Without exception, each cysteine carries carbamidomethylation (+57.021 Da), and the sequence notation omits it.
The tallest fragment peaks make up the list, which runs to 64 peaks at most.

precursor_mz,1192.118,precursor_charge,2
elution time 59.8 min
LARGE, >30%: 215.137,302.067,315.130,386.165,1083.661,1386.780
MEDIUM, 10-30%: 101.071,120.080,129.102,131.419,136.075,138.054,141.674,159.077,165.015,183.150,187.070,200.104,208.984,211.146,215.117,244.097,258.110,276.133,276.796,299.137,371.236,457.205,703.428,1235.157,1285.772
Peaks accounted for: 371.236: y3 +PVR, 703.428: y6 +FGK, 1083.661: y10, 1285.772: y12 +TT, 187.070: b2 +DA, 315.130: b3 +Q, 386.165: b4 +A, 457.205: b5 +A, 159.077: a2, 200.104: internal-AQ, 101.071: Imm-Q, 120.080: Imm-F, 136.075: Imm-Y
Interpretation: DAQAAVDYYTTTPALVFGKPVR
Chance of being right: 0.90
Mods: none | Molecular formula: C109H167N27O33 | Theoretical neutral mass: 2382.2220 Da | Measured neutral mass: 2382.221 Da

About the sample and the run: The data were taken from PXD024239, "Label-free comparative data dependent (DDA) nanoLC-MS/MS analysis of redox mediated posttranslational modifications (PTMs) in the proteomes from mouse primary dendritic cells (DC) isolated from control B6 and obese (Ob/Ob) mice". The sample comes from Mus musculus. Splenic dendritic cells (Flt3-L expanded) lysed; reduced (TCEP), alkylated (iodoacetamide), digested with Lys-C, trypsin and Glu-C; C18 desalted. Easy nLC 1000, 120 min gradient, Q Exactive HF positive DDA top15 HCD; technical duplicates. Protein cleavage by trypsin. Spectra were acquired on Q Exactive HF.